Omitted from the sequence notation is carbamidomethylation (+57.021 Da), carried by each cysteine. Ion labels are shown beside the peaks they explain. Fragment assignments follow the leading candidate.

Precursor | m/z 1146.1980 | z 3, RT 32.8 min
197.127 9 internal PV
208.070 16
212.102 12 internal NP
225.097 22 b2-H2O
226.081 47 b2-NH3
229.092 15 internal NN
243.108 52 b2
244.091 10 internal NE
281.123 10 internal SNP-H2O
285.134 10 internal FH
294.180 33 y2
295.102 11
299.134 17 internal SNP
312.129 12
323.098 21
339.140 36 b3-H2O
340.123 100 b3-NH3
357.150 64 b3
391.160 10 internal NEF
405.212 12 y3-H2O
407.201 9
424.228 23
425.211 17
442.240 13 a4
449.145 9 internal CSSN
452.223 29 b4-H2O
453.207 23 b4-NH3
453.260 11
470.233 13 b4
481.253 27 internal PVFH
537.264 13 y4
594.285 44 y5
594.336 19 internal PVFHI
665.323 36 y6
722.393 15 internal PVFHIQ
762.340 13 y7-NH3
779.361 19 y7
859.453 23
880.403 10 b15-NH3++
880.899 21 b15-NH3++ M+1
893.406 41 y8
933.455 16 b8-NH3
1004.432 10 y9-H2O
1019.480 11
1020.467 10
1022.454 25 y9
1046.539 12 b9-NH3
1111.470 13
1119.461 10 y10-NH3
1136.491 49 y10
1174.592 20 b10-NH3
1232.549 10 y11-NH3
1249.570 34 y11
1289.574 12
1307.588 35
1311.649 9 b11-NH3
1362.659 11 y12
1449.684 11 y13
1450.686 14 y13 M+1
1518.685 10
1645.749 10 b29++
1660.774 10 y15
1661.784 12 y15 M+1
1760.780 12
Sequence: QNNLPVFHIQHCSSNPNSLLNENNAGNEFK - 0.99
PTMs: only the fixed ones
Mass error: -8.5 ppm
Explained intensity: 81%
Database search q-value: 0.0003
Source protein: Isochorismatase hydrolase (Fjoh_2530, A5FGV3)
Organism: Flavobacterium johnsoniae
Precursor neutral mass: 3435.572 Da

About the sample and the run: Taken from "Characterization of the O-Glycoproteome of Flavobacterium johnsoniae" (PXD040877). The sample originates from Flavobacterium johnsoniae UW101. Enzymatic digestion was performed using trypsin. Note that the instrument was Orbitrap Fusion Lumos.